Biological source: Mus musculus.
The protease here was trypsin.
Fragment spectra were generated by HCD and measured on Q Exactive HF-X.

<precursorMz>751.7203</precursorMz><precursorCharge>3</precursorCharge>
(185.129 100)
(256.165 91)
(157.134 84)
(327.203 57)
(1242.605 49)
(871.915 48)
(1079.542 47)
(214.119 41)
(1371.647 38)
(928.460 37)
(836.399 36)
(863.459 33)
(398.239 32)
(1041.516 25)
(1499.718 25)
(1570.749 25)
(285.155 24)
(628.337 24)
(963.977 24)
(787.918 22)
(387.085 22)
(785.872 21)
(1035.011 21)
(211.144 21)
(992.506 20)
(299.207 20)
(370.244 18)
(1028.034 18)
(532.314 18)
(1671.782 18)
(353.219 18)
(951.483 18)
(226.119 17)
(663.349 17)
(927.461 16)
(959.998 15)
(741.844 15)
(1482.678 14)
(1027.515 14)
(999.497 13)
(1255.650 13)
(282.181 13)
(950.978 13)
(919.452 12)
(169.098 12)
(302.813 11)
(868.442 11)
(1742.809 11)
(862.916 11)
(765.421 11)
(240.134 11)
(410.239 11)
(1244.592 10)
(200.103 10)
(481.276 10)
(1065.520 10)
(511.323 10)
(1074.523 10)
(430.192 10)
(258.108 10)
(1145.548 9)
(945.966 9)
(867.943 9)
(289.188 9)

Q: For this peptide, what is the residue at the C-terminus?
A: K, that is, lysine.

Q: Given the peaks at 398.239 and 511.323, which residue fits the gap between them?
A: They sit 113.084 apart, and that matches leucine or isoleucine (L/I) (residue mass 113.084).

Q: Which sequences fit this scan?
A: ALAAALATAQEYSEISMEQKK
Probability correct: 99%
Next best: -

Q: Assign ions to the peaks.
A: a2 at 157.134; b2 at 185.129; AQ internal at 200.103; AAA internal at 214.119; b3 at 256.165; QE internal at 258.108; a4 at 299.207; b4 at 327.203; a5 at 370.244; b5 at 398.239; TAQE internal at 430.192; b6 at 511.323; y4 at 532.314; y5 at 663.349; y12-NH3²⁺ at 741.844; y13²⁺ at 785.872; y14²⁺ at 836.399; y15-H2O²⁺ at 862.916; y7 at 863.459; y15²⁺ at 871.915; y16-H2O²⁺ at 919.452; y16²⁺ at 928.460; y17²⁺ at 963.977; y8 at 992.506; y18²⁺ at 999.497; y19²⁺ at 1035.011; y9 at 1079.542; y10 at 1242.605; y11 at 1371.647; y12-NH3 at 1482.678; y12 at 1499.718; y13 at 1570.749; y14 at 1671.782; y15 at 1742.809

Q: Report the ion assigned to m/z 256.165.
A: mz=256.165; ion=b3; description=the first 3 residues (ALA), charge 1+

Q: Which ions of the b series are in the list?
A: b2, b3, b4, b5 and b6.

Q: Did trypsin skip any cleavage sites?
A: 1 (after K20).